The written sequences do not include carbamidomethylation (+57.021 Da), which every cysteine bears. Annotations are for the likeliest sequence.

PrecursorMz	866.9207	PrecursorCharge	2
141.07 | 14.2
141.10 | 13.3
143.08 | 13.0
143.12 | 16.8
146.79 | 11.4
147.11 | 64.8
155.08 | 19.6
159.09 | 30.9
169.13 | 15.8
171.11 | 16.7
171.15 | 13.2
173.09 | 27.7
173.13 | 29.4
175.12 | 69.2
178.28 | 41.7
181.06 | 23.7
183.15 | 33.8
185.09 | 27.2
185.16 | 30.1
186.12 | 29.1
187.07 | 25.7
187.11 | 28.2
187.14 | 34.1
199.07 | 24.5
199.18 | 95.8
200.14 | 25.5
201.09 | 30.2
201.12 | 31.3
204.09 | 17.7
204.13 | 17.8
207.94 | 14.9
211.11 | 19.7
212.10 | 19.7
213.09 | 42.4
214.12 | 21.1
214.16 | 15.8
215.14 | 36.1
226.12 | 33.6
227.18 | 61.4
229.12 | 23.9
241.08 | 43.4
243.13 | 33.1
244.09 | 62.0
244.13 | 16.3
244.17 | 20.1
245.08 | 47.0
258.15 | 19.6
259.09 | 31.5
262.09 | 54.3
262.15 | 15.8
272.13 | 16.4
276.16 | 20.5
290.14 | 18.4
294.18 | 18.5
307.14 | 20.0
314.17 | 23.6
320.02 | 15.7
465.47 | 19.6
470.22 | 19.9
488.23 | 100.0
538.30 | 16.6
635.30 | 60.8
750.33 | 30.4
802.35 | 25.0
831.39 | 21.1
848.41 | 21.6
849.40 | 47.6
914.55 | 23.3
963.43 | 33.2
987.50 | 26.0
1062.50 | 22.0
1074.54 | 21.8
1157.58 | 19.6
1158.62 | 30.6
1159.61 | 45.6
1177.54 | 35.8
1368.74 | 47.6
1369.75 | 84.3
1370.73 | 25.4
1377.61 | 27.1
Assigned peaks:
147.11	y1
276.16	y2
488.23	y4
635.30	y5
750.33	y6
849.40	y7
963.43	y8
1062.50	y9
1177.54	y10
1377.61	y12
227.18	b2
258.15	y2-H2O
470.22	y4-H2O
831.39	y7-H2O
538.30	b5-H2O
199.18	a2
314.17	int LEA
Rank 1: LLEAEDVNVDFPDEK 99%
Modifications: none
Molecular formula: C76H117N17O29
Cleavages seen: 11 of 14
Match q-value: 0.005
Cleavage: one end was not made by the enzyme

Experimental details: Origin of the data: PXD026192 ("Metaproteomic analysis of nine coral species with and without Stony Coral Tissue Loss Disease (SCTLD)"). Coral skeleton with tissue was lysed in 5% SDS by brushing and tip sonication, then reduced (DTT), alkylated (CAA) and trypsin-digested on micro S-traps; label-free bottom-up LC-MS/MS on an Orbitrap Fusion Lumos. Experimental condition: organism: Meandrina meandrites; material: coral nubbin (tissue with skeleton). Digestion: trypsin. Acquisition instrument: Orbitrap Fusion Lumos.